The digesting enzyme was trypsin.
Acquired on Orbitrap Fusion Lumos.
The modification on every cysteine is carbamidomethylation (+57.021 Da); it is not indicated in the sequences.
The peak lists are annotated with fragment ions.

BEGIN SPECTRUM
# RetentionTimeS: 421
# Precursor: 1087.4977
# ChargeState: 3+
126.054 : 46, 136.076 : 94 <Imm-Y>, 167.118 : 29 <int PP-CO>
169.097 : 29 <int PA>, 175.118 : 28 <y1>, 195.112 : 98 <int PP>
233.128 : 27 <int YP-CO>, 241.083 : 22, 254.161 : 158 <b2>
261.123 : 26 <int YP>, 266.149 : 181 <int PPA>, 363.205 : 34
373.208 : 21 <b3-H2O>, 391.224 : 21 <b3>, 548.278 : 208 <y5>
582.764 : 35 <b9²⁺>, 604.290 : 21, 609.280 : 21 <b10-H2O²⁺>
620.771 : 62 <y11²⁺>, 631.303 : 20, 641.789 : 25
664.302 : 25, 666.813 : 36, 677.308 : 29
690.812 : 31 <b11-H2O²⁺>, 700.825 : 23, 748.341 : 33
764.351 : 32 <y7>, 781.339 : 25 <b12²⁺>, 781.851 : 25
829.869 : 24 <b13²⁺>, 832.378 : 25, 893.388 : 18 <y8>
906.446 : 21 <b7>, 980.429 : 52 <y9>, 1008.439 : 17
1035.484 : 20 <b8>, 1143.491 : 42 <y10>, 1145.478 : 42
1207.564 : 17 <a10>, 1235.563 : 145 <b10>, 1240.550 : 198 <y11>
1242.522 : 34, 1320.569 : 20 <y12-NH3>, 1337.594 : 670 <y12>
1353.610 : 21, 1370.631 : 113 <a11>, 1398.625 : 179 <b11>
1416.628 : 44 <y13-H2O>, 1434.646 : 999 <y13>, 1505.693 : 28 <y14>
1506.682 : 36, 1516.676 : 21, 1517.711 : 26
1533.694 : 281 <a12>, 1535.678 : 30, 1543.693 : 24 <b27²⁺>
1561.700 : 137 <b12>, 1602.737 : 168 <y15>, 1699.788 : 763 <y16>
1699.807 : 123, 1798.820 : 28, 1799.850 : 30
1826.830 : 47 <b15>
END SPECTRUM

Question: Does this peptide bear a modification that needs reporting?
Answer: The answer is no.

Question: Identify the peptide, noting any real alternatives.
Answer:
#1 RPHKEEEEEAYYPPAPPPYSETDSQASR: 99%

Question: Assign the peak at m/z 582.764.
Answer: That peak, m/z 582.764, is b9²⁺: the first 9 residues (RPHKEEEEE), charge 2+.